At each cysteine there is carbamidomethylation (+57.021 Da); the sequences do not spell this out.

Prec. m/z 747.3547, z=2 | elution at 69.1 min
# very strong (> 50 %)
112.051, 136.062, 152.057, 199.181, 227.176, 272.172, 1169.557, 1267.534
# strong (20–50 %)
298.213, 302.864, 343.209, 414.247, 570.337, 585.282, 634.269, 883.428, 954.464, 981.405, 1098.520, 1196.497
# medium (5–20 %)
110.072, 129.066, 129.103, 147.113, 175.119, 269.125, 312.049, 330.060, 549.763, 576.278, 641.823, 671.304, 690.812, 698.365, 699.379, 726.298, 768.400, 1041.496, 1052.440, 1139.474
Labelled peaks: 129.066 -> AG internal, 175.119 -> y1, 199.181 -> a2, 227.176 -> b2, 272.172 -> y2, 298.213 -> b3, 343.209 -> y3, 414.247 -> y4, 549.763 -> y12-98(2+), 570.337 -> y6, 585.282 -> y13-98(2+), 634.269 -> y13(2+), 641.823 -> y14-98(2+), 690.812 -> y14(2+), 698.365 -> parent-98(2+), 699.379 -> y7, 768.400 -> y8-98, 954.464 -> y10-98, 1041.496 -> y11-98, 1052.440 -> y10, 1098.520 -> y12-98, 1139.474 -> y11, 1169.557 -> y13-98, 1196.497 -> y12, 1267.534 -> y13
Candidate: ILAGSADS[Phospho]EGVAAPR
Reliability: 0.99
Could also be: -
PTMs: phosphorylation on S8 | Calculated monoisotopic mass: 1492.6923 Da | Precursor mass error: +1.7 ppm | Bond coverage: 11 of 14 | Protein: ProSAAS (PCSK1N, Q9UHG2) | Protein positions: 202-216 | Taxon: Homo sapiens

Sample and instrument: Species: Homo sapiens. Conditions of this sample: material: brain tissue, entorhinal cortex; clinical group: Alzheimer's disease (Braak stage III-IV); extract: Fe(III)-IMAC phosphopeptide enrichment. Proteolysis: trypsin. Instrument used: Q Exactive HF. Fragmentation used: HCD.